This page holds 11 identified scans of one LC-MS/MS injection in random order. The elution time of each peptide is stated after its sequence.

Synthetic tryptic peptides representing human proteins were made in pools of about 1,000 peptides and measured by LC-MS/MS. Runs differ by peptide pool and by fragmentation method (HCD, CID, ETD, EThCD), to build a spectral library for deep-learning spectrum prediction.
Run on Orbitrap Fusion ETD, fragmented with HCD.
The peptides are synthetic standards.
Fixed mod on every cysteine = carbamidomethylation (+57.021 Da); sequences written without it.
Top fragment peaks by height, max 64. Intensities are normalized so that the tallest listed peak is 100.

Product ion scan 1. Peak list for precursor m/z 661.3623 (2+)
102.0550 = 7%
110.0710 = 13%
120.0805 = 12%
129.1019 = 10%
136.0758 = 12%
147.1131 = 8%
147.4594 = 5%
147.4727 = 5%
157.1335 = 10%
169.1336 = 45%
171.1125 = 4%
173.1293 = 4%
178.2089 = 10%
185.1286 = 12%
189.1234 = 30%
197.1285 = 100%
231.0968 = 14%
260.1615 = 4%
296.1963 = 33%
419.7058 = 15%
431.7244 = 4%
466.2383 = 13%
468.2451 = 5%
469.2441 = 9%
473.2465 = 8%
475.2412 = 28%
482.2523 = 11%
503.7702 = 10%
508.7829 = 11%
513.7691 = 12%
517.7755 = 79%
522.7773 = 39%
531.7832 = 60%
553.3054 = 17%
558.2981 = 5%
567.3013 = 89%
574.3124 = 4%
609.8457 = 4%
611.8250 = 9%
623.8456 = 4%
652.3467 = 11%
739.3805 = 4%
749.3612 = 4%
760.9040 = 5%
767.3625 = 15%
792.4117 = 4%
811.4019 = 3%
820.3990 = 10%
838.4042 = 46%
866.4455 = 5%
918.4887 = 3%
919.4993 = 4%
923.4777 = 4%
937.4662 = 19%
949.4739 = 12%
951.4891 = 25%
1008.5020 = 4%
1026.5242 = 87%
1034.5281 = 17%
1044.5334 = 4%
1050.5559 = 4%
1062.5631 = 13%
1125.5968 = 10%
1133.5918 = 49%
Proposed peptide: VPVPTSHSGSLALG 0.99
Labelled peaks: 110.07 is H immonium, 157.13 is int LA-CO, 169.13 is a2, 171.11 is y2-H2O, 185.13 is int LA, 189.12 is y2, 197.13 is b2, 260.16 is y3, 296.20 is b3, 431.72 is b9++, 466.24 is b10-H2O++, 475.24 is b10++, 513.77 is y11++, 522.78 is b11-H2O++, 531.78 is b11++, 558.30 is b12-H2O++, 567.30 is b12++, 611.83 is y13++, 623.85 is b13++, 949.47 is b10, 1008.50 is y11-H2O, 1026.52 is y11, 1062.56 is b11, 1125.60 is y12, 1133.59 is b12
tR = 33.4 min

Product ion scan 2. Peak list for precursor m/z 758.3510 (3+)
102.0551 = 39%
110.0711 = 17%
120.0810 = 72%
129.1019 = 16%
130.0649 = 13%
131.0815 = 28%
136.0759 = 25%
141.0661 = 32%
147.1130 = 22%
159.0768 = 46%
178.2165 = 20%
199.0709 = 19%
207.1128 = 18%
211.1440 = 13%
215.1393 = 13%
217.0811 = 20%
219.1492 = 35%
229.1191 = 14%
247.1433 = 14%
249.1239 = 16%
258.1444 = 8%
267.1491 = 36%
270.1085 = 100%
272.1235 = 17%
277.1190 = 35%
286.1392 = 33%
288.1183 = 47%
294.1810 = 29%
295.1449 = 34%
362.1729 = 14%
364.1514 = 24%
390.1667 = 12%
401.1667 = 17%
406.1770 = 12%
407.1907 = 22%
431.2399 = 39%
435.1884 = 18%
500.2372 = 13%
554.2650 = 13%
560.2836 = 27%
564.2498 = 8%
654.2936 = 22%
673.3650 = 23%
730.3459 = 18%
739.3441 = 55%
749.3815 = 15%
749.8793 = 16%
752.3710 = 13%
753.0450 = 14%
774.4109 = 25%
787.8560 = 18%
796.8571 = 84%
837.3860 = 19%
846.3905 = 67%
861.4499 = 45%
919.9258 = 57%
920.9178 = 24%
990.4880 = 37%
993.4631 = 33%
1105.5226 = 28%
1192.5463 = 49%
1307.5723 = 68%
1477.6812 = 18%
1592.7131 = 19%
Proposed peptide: ASEFFVDGLDSDESTLEHFK 0.99
Labelled peaks: 102.06 is E immonium, 110.07 is H immonium, 120.08 is F immonium, 129.10 is y1-H2O, 131.08 is a2, 141.07 is b2-H2O, 147.11 is y1, 159.08 is b2, 199.07 is int SE-H2O, 215.14 is int TL, 217.08 is int SE, 219.15 is int FV-CO, 229.12 is int LD, 247.14 is int FV, 249.12 is int EF-CO, 267.15 is int FF-CO, 270.11 is b3-H2O, 272.12 is int VDG, 277.12 is int EF, 286.14 is int DGL, 288.12 is b3, 294.18 is y2, 295.14 is int FF, 362.17 is int FVD, 364.15 is int SEF, 401.17 is int DGLD, 407.19 is a4, 431.24 is y3, 435.19 is b4, 560.28 is y4, 564.25 is b5-H2O, 654.29 is y11++, 673.37 is y5, 730.35 is y13-H2O++, 739.34 is y13++, 774.41 is y6, 787.86 is y14-H2O++, 796.86 is y14++, 837.39 is y15-H2O++, 846.39 is y15++, 861.45 is y7, 919.93 is y16++, 990.49 is y8, 993.46 is y17++, 1105.52 is y9, 1192.55 is y10, 1307.57 is y11, 1477.68 is y13, 1592.71 is y14
tR = 45.8 min

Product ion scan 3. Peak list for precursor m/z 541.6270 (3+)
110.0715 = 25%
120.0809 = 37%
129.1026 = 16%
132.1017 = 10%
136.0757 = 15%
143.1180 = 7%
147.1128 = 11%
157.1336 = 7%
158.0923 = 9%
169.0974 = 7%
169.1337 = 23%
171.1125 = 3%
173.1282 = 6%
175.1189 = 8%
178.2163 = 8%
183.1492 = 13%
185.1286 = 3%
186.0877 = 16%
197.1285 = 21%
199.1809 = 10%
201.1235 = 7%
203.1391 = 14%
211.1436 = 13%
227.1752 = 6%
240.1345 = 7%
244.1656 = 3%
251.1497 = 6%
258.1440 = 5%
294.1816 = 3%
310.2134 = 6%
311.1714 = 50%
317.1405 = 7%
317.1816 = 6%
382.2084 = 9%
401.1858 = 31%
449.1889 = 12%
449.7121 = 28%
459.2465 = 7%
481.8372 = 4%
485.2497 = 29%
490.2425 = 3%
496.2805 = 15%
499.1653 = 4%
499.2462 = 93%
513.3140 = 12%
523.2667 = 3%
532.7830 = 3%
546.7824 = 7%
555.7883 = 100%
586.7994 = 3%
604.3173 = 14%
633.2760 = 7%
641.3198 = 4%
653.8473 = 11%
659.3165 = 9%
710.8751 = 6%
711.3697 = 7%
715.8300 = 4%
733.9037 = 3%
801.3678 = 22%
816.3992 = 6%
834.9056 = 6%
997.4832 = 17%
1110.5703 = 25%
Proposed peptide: HSSHPSPAPVLPVNAL 0.99
Labelled peaks: 110.07 is H immonium, 132.10 is y1, 158.09 is int NA-CO, 169.10 is int PA, 169.13 is int PV-CO, 183.15 is int LP-CO, 185.13 is y2-H2O, 186.09 is int NA, 197.13 is int PV, 203.14 is y2, 211.14 is int LP, 310.21 is int PVL, 311.17 is int PVN, 317.14 is b6++, 317.18 is y3, 382.21 is int PVNA, 401.19 is b8++, 449.19 is b4, 449.71 is b9++, 490.24 is b10-H2O++, 496.28 is y5-NH3, 499.25 is b10++, 546.78 is b11-H2O++, 555.79 is b11++, 604.32 is b12++, 633.28 is b6, 653.85 is b13++, 710.88 is b14++, 711.37 is b14++ isotope, 801.37 is b8, 997.48 is b10, 1110.57 is b11
tR = 39.8 min

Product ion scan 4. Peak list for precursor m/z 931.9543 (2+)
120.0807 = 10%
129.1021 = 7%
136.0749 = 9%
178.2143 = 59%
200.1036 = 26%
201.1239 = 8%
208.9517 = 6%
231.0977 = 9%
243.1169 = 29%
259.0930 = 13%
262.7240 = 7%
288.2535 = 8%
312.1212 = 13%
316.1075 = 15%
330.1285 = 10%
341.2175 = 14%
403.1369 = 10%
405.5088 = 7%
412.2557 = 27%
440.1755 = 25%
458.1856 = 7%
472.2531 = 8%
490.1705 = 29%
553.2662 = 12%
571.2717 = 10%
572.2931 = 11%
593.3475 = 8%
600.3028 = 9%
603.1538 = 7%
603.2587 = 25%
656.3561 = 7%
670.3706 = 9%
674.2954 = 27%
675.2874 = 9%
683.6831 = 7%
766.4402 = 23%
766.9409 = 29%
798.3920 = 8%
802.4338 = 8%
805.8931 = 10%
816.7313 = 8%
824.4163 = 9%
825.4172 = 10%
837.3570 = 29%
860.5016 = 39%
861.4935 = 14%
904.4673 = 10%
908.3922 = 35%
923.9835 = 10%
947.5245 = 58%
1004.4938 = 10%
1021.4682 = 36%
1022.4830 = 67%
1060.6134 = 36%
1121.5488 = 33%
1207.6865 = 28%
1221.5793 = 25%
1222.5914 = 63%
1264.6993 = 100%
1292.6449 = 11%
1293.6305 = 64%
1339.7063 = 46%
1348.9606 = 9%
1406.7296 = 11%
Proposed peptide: EEAQLATVLAYALSSHC 0.99
Labelled peaks: 136.07 is Y immonium, 231.10 is a2, 259.09 is b2, 312.12 is b3-H2O, 316.11 is y2, 330.13 is b3, 403.14 is y3, 440.18 is b4-H2O, 458.19 is b4, 490.17 is y4, 553.27 is b5-H2O, 571.27 is b5, 603.26 is y5, 674.30 is y6, 675.29 is y6 isotope, 824.42 is b8-H2O, 825.42 is b8-NH3, 837.36 is y7, 908.39 is y8, 1021.47 is y9, 1221.58 is y11, 1292.64 is y12
tR = 56.6 min

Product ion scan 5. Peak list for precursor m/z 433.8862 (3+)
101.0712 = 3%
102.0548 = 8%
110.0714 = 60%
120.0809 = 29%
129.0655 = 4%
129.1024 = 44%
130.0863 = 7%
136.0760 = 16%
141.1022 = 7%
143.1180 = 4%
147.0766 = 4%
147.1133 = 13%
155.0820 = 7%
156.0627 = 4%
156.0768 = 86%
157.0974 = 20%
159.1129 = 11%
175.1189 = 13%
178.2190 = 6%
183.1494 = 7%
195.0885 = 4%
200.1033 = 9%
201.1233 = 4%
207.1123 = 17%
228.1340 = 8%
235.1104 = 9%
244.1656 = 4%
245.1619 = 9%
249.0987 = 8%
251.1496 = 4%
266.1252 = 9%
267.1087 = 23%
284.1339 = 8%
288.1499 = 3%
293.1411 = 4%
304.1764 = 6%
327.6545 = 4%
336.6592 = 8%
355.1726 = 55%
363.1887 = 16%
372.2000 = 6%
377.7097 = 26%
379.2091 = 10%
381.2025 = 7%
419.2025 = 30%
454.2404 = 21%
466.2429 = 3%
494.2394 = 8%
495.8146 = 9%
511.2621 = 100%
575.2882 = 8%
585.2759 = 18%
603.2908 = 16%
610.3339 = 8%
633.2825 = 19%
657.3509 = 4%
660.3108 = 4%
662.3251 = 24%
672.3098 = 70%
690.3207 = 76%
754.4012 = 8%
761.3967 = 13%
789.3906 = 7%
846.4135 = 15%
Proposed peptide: FRDPSSVGVAQH 0.99
Labelled peaks: 101.07 is Q immonium, 110.07 is H immonium, 120.08 is F immonium, 129.10 is int VG-CO, 156.08 is y1, 157.10 is int VG, 200.10 is int AQ, 228.13 is int GVA, 266.13 is y2-H2O, 267.11 is y2-NH3, 284.13 is y2, 293.14 is b5-H2O++, 304.18 is b2, 336.66 is b6-H2O++, 355.17 is y3, 419.20 is b3, 454.24 is y4, 494.24 is y5-NH3, 511.26 is y5, 575.29 is a5, 585.28 is b5-H2O, 603.29 is b5, 610.33 is y6, 662.33 is a6, 672.31 is b6-H2O, 690.32 is b6, 761.40 is a7, 789.39 is b7, 846.41 is b8
tR = 21.4 min

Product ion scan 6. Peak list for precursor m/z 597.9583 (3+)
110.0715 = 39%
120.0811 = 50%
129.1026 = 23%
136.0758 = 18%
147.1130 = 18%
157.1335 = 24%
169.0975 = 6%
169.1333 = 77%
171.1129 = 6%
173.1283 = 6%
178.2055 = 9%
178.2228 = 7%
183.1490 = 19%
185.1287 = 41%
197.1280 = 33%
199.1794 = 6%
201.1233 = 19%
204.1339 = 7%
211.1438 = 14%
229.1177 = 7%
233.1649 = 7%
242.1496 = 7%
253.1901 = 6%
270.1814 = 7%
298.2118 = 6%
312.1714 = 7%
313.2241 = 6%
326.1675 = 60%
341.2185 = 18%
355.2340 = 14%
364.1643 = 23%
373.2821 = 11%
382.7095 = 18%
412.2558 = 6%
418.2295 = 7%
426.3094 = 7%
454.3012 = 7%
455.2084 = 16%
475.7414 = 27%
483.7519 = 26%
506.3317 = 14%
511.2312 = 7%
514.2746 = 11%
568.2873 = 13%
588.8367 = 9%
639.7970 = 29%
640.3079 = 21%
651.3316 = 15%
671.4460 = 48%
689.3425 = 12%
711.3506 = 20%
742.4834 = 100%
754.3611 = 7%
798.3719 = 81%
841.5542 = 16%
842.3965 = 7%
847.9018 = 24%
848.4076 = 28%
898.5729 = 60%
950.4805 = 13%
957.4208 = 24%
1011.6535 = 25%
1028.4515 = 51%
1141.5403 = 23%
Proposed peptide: PVSMVHLADMLSFCGK 0.99
Labelled peaks: 110.07 is H immonium, 120.08 is F immonium, 129.10 is y1-H2O, 147.11 is y1, 157.13 is int LA-CO, 169.13 is a2, 173.13 is int LS-CO, 185.13 is int LA, 197.13 is b2, 201.12 is int LS, 204.13 is y2, 326.17 is b6++, 364.16 is y3, 382.71 is b7++, 418.23 is b8++, 455.21 is int SMVH, 475.74 is b9++, 511.23 is y4, 514.27 is b5, 639.80 is y11++, 640.31 is y11++ isotope, 651.33 is b6, 689.34 is y12++, 711.35 is y6, 798.37 is y14++, 842.40 is y7, 847.90 is y15++, 848.41 is y15++ isotope, 950.48 is b9, 957.42 is y8, 1028.45 is y9, 1141.54 is y10
tR = 48.8 min

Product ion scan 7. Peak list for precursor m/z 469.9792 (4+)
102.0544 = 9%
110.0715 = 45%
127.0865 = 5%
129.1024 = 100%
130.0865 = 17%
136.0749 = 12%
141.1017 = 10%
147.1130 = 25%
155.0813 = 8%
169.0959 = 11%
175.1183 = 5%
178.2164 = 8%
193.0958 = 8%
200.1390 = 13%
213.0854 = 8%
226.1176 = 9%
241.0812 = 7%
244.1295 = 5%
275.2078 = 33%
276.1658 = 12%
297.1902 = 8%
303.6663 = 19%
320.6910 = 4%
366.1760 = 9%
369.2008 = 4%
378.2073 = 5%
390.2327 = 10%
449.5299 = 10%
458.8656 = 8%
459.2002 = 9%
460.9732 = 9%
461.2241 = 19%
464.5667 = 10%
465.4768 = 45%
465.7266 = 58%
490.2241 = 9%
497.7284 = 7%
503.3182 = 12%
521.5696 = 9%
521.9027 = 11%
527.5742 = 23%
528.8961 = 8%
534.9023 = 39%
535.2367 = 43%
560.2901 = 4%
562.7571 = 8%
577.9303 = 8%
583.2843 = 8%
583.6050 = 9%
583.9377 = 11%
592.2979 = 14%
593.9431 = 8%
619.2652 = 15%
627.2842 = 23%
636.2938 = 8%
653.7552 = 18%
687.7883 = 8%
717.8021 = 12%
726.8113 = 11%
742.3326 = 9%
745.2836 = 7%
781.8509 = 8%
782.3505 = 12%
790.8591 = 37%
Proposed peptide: AKPPPDEEEEDHIDKK 0.99
Labelled peaks: 102.05 is E immonium, 110.07 is H immonium, 129.10 is y1-H2O, 130.09 is y1-NH3, 147.11 is y1, 200.14 is b2, 213.09 is int PD, 244.13 is int DK, 275.21 is y2, 297.19 is b3, 303.67 is b6++, 320.69 is y5++, 366.18 is int DHI, 369.20 is y6-H2O++, 378.21 is y6++, 390.23 is y3, 458.87 is b12+++, 459.20 is b12+++ isotope, 465.48 is parent-H2O++++, 465.73 is parent-NH3++++, 503.32 is y4, 527.57 is y13+++, 534.90 is b14+++, 535.24 is b14+++ isotope, 562.76 is y9-H2O++, 619.27 is b11++, 627.28 is y10-H2O++, 636.29 is y10++, 687.79 is b12++, 742.33 is y12++, 781.85 is y13-H2O++, 782.35 is y13-NH3++, 790.86 is y13++
tR = 14.5 min

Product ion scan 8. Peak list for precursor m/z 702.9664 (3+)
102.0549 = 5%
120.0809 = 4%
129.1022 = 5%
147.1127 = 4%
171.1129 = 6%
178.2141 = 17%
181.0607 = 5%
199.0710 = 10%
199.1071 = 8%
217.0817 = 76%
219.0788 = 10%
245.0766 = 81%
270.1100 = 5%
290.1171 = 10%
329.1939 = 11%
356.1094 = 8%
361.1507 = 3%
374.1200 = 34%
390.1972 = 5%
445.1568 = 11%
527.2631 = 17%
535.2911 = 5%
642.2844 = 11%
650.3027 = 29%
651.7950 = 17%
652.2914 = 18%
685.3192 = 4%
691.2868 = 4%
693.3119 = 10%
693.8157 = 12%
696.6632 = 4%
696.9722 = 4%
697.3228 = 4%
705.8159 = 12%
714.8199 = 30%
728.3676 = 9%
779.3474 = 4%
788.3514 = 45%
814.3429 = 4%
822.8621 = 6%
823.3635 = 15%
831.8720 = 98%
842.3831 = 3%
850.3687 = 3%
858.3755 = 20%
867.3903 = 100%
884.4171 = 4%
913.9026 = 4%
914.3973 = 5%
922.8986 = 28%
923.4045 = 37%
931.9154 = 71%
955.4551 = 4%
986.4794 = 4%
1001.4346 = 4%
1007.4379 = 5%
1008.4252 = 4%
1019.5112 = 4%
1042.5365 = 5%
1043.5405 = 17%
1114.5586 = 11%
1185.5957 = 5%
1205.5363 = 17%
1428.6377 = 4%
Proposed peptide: DEEASFESEQANKDHNEK 0.99
Labelled peaks: 102.05 is E immonium, 120.08 is F immonium, 129.10 is y1-H2O, 147.11 is y1, 217.08 is a2, 245.08 is b2, 356.11 is b3-H2O, 374.12 is b3, 390.20 is y3, 445.16 is b4, 527.26 is y4, 642.28 is y5, 650.30 is y11++, 696.97 is parent-H2O+++, 705.82 is y12-H2O++, 714.82 is y12++, 779.35 is y13-H2O++, 788.35 is y13++, 822.86 is y14-H2O++, 823.36 is y14-NH3++, 831.87 is y14++, 858.38 is y15-H2O++, 867.39 is y15++, 884.42 is y7, 922.90 is y16-H2O++, 923.40 is y16-NH3++, 931.92 is y16++, 955.46 is y8, 1428.64 is y12
tR = 17.4 min

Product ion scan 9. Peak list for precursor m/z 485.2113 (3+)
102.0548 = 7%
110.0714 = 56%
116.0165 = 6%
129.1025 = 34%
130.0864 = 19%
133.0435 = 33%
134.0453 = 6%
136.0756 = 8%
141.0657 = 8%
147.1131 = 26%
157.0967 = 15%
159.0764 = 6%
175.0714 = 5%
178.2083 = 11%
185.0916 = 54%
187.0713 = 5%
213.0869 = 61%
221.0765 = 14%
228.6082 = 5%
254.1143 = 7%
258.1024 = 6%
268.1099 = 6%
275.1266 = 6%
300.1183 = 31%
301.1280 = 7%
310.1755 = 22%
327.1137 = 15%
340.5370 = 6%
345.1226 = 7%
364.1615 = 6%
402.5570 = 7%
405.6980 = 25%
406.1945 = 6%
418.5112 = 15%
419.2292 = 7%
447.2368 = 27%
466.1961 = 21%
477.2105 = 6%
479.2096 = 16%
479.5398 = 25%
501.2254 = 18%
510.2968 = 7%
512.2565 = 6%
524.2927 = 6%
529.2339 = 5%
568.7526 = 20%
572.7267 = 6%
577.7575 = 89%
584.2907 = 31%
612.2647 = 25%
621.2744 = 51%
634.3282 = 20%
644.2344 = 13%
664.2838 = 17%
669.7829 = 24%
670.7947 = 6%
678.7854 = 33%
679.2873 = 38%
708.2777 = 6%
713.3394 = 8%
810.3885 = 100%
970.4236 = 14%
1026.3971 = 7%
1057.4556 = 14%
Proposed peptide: PDSPSCPEHHYK 0.99
Labelled peaks: 102.05 is E immonium, 110.07 is H immonium, 129.10 is y1-H2O, 130.09 is y1-NH3, 133.04 is C(cam) immonium, 134.05 is C(cam) immonium isotope, 136.08 is Y immonium, 147.11 is y1, 185.09 is a2, 213.09 is b2, 275.13 is int HH, 300.12 is b3, 301.13 is int HY, 310.18 is y2, 327.11 is int PSC-H2O, 345.12 is int PSC, 364.16 is int PEH, 405.70 is y6++, 406.19 is y6++ isotope, 447.24 is y3, 466.20 is b5-H2O, 479.21 is parent-H2O+++, 479.54 is parent-NH3+++, 501.23 is int PEHH, 529.23 is y8++, 568.75 is y9-H2O++, 572.73 is b10++, 577.76 is y9++, 584.29 is y4, 612.26 is y10-H2O++, 621.27 is y10++, 644.23 is b6, 664.28 is int PEHHY, 669.78 is y11-H2O++, 678.79 is y11++, 679.29 is y11++ isotope, 708.28 is int PSCPEH, 713.34 is y5, 810.39 is y6, 970.42 is y7, 1057.46 is y8
tR = 11.3 min

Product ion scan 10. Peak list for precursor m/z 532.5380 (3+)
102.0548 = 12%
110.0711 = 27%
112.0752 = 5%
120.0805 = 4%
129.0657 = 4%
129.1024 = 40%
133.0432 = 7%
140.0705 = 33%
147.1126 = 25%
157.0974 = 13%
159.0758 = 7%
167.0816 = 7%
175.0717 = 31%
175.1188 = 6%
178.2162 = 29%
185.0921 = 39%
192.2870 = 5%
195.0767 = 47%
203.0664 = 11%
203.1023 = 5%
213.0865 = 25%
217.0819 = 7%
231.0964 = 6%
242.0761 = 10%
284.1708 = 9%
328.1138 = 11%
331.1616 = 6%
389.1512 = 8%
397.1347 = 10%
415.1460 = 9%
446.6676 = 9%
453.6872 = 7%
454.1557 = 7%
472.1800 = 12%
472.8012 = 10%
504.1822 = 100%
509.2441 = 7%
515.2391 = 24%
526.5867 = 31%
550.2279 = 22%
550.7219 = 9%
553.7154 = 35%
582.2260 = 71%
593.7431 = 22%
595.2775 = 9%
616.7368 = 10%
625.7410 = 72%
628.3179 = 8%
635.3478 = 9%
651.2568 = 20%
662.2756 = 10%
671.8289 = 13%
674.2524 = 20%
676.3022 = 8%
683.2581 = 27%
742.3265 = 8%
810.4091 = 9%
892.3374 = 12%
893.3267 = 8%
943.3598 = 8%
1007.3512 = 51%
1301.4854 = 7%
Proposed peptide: ETDSGVDDDM[+15.9949]ACHK 0.99
Labelled peaks: 102.05 is a1, 110.07 is H immonium, 129.10 is y1-H2O, 133.04 is C(cam) immonium, 147.11 is y1, 157.10 is int GV, 175.07 is int DS-CO, 203.07 is int DS, 203.10 is a2, 213.09 is b2-H2O, 217.08 is int TD, 231.10 is b2, 284.17 is y2, 328.11 is b3-H2O, 389.15 is y6++, 415.15 is b4-H2O, 446.67 is y7++, 472.18 is y8-CH4SO++, 504.18 is y8++, 515.24 is y4, 550.23 is y10-CH4SO++, 550.72 is y10-CH4SO++ isotope, 553.72 is y9++, 582.23 is y10++, 593.74 is y11-CH4SO++, 616.74 is y11-H2O++, 625.74 is y11++, 651.26 is y12-CH4SO++, 662.28 is y5, 674.25 is y12-H2O++, 683.26 is y12++, 892.34 is y7, 893.33 is y7 isotope, 943.36 is y8-CH4SO, 1007.35 is y8
tR = 11.5 min

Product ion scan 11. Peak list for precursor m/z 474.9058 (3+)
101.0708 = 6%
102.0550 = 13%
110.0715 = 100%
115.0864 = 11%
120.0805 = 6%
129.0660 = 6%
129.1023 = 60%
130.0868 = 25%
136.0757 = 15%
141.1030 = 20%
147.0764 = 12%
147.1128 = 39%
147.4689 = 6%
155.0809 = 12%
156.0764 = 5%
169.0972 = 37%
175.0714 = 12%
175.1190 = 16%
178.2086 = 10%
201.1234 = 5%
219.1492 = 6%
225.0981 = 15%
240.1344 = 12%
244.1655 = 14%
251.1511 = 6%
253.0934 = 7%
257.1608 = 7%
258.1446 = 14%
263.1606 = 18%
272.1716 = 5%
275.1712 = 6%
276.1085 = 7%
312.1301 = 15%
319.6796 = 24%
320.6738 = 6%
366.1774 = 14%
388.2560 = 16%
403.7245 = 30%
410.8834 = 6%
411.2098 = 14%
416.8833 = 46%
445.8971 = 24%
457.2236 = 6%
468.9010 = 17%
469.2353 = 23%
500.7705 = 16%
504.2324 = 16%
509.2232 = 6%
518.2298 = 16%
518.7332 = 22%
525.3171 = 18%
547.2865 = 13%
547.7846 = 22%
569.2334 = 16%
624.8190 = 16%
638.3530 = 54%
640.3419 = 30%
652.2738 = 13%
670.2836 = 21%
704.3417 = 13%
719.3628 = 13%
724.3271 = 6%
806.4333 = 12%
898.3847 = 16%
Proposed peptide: SSHQETLDHIQK 0.99
Labelled peaks: 101.07 is Q immonium, 102.06 is E immonium, 110.07 is H immonium, 129.10 is y1-H2O, 130.09 is y1-NH3, 147.08 is a2, 147.11 is y1, 175.07 is b2, 225.10 is int SH, 251.15 is int HI, 253.09 is int DH, 257.16 is y2-H2O, 258.14 is y2-NH3, 263.16 is y4++, 275.17 is y2, 312.13 is b3, 320.67 is y5++, 366.18 is int LDH, 388.26 is y3, 416.88 is y10+++, 445.90 is y11+++, 468.90 is parent-H2O+++, 469.24 is parent-H2O+++ isotope, 509.22 is b9-H2O++, 518.23 is b9++, 525.32 is y4, 547.29 is y9-H2O++, 569.23 is b5, 624.82 is y10++, 640.34 is y5, 652.27 is b6-H2O, 670.28 is b6, 898.38 is b8
tR = 15.3 min